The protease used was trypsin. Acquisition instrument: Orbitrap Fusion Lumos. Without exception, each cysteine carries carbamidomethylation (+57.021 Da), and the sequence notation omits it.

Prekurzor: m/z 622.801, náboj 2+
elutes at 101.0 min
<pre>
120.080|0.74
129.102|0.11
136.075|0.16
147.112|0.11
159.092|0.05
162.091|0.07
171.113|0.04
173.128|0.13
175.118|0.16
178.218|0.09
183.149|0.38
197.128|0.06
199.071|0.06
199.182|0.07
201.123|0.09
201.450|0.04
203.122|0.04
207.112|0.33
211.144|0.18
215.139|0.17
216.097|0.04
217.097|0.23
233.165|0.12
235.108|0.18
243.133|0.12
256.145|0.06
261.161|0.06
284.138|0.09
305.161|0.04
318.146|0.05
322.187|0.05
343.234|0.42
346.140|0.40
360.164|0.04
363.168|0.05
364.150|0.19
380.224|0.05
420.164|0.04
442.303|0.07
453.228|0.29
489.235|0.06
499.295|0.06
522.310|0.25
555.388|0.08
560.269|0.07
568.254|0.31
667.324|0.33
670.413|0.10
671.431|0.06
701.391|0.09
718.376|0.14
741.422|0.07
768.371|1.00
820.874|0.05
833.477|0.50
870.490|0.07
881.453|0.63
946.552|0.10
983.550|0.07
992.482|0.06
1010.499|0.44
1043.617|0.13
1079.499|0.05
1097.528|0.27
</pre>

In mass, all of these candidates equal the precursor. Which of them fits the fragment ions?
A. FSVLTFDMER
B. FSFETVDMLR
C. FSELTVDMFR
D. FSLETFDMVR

Answer: C (FSELTVDMFR). Matching the b and y ions to the spectrum gives 4 for A, 4 for B, 11 for C and 6 for D.

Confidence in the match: 99%
Fragment matches:
120.080,immonium F
173.128,int. TV-28
175.118,y1
197.128,int. LT-18
201.123,int. TV
207.112,a2
215.139,int. LT
217.097,b2-18
235.108,b2
243.133,int. EL
305.161,y2-17
322.187,y2
346.140,b3-18
364.150,b3
453.228,y3
560.269,b5-18
568.254,y4
667.324,y5
768.371,y6
881.453,y7
992.482,y8-18
1010.499,y8
1097.528,y9